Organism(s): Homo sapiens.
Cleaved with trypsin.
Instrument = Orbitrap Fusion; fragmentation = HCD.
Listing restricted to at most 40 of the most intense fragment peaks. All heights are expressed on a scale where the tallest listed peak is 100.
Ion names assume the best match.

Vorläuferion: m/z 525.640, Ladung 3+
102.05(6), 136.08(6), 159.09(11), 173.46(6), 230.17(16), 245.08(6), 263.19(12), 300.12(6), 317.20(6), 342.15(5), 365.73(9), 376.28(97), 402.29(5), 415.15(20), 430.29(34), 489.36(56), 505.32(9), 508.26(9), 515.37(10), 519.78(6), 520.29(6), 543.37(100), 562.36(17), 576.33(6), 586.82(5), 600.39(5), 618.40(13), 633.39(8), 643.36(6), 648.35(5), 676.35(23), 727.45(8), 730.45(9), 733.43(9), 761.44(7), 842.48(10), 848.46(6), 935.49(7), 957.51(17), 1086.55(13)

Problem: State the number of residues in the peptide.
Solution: Number of residues: 10.

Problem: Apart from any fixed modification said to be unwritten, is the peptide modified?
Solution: Reportable modification: yes; a TMT 6/10/11-plex tag on the N-terminus and a TMT 6/10/11-plex tag on K10.

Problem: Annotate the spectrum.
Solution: 376.28 -> y1; 489.36 -> y2; 618.40 -> y3; 733.43 -> y4; 848.46 -> y5; 935.49 -> y6; 317.20 -> b1; 430.29 -> b2; 543.37 -> b3; 727.45 -> b5; 842.48 -> b6; 957.51 -> b7; 1086.55 -> b8; 600.39 -> y3-H2O; 508.26 -> y7-NH3++; 402.29 -> a2; 515.37 -> a3; 245.08 -> int DE; 300.12 -> int PSD; 415.15 -> int PSDD; 102.05 -> E immonium; 230.17 -> whole tag

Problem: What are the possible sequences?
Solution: [TMT6plex]-SLLPSDDELK[TMT6plex], high

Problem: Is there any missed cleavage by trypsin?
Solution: The peptide contains none.

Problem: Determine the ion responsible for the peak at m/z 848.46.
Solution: The peak at m/z 848.46 is the ion y5, which here means the last 5 residues (DDELK), charge 1+.

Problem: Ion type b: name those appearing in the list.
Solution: b1, b2, b3, b5, b6, b7 and b8.